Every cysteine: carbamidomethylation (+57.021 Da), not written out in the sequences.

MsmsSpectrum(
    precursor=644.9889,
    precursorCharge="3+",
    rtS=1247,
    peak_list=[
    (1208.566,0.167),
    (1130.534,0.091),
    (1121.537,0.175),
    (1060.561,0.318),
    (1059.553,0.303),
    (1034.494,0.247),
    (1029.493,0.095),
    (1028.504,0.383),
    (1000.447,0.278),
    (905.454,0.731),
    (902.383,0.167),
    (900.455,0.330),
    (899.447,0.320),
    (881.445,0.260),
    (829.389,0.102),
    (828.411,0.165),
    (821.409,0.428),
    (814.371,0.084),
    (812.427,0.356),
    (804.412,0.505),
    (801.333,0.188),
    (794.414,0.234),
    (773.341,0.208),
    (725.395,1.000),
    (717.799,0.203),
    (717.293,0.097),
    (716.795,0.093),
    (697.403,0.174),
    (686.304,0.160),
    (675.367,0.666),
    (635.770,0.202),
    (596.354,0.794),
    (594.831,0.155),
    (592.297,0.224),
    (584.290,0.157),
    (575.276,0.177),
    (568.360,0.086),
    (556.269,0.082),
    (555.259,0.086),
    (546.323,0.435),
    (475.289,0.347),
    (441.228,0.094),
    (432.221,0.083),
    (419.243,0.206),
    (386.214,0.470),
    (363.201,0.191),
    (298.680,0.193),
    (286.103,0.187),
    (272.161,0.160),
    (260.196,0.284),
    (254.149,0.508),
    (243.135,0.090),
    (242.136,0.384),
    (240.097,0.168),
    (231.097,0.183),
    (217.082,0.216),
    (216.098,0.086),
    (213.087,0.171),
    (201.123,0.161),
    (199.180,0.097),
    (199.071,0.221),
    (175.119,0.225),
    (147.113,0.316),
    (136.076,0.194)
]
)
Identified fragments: 147.113 (y1) | 260.196 (y2) | 475.289 (y4) | 546.323 (y5) | 675.367 (y6) | 804.412 (y7) | 905.454 (y8) | 1034.494 (y9) | 1121.537 (y10) | 1208.566 (y11) | 386.214 (b4) | 242.136 (b5 2+) | 596.354 (b6) | 298.680 (b6 2+) | 725.395 (b7) | 363.201 (b7 2+) | 812.427 (b8) | 899.447 (b9) | 1028.504 (b10) | 773.341 (b15 2+) | 829.389 (y16-H2O 2+) | 794.414 (b8-H2O) | 881.445 (b9-H2O) | 441.228 (b9-H2O 2+) | 556.269 (b11-H2O 2+) | 568.360 (a6) | 697.403 (a7) | 199.071 (internal-ES-H2O) | 213.087 (internal-ET-H2O) | 216.098 (internal-SQ) | 217.082 (internal-ES) | 231.097 (internal-ET) | 243.135 (internal-LE) | 900.455 (b9 isotope)
Best candidate: RTAGPLESSETEEASQLK (99%)
Mods: none; Molecular formula: C79H133N23O33; Calculated mass: 1931.9436 Da; Share of listed intensity explained: 65%; Bond coverage: 14 of 17; Protein match: Ribosome-binding protein 1 (RRBP1, Q9P2E9); Residues: 1333-1350; Organism: Homo sapiens; Observed mass: 1931.945 Da; Order not fixed by the main ion series: R1-G4

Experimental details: Derived from Homo sapiens. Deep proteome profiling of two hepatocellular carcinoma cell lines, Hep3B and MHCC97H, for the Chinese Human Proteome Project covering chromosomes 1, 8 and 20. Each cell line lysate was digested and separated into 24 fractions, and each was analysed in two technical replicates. Recorded for this sample: run type: fraction series; strain: Hep3B; material: cells; health: hepatocellular carcinoma; method: Q Exactive, data-dependent LC-MS/MS; fraction: fraction 18. Fragmentation used: HCD.